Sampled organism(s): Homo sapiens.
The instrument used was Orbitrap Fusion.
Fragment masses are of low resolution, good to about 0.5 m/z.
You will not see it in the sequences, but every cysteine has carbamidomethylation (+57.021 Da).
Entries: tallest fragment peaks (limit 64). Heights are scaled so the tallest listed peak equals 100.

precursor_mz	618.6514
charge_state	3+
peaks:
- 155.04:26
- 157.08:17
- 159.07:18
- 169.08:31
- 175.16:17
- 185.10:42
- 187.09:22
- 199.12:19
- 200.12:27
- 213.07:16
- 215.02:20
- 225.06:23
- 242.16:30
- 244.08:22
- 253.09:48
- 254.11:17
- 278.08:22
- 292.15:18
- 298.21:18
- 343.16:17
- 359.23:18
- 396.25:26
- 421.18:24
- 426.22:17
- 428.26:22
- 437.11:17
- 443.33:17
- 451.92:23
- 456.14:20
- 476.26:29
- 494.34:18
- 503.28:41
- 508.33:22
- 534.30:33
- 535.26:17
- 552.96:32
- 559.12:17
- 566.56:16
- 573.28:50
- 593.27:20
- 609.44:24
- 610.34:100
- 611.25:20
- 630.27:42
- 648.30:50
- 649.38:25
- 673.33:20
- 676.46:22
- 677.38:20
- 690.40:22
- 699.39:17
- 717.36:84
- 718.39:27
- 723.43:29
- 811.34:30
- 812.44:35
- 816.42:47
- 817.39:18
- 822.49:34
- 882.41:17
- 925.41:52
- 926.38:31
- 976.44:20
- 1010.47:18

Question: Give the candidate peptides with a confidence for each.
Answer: DHPALNYNIVSGPPSHK(+8) (99%)

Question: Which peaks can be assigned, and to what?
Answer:
y1+	155.04
a2+	225.06
b2+	253.09
y2+	292.15
y7++	359.23
b4+	421.18
y4+	476.26
b5+	534.30
y5+	573.28
y6+	630.27
b6+	648.30
b6+ isotope	649.38
y7-H2O+	699.39
y7+	717.36
y7+ isotope	718.39
b7+	811.34
y8+	816.42
y8+ isotope	817.39
b8+	925.41
b8+ isotope	926.38

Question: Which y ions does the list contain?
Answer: y1, y2, y4, y5, y6, y7 and y8.

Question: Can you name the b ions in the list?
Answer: b2, b4, b5, b6, b7 and b8.

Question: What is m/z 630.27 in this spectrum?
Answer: The identity of the m/z 630.27 peak is y6+: the last 6 residues (GPPSHK), charge 1+.

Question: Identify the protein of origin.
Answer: Serine palmitoyltransferase 1 (SPTLC1, O15269), residues 76 to 92.